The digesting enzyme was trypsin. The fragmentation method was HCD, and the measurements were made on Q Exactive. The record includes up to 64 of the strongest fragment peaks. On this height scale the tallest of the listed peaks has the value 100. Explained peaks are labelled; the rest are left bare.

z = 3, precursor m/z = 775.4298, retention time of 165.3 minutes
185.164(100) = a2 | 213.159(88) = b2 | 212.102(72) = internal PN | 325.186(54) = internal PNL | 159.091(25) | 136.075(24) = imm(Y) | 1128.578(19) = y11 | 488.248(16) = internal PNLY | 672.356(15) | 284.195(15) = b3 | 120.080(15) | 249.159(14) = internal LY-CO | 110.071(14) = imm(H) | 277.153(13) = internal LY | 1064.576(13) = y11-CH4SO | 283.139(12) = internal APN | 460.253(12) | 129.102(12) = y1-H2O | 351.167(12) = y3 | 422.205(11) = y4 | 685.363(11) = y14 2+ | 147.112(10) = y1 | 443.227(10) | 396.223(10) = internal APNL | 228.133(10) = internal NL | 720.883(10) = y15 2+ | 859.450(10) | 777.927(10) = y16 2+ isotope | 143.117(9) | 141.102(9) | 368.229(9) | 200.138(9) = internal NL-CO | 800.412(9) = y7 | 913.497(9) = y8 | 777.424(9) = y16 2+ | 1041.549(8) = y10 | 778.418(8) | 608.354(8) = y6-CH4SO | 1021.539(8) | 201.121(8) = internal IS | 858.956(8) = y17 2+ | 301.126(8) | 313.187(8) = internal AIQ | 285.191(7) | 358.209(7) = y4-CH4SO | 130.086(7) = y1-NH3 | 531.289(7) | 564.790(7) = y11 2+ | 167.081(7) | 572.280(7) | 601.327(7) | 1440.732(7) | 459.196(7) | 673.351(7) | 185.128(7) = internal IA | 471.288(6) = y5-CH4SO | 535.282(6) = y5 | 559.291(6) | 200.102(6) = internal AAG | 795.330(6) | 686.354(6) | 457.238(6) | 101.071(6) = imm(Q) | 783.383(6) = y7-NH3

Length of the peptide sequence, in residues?
It has 23 residues.

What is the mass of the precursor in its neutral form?
It comes to 2323.268 Da, via (m/z − 1.00728) × 3.

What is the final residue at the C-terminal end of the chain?
Lysine, symbol K.

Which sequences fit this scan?
IVAPNLYIAAGISGAIQHLAGM[+15.9949]K (secure, 99%)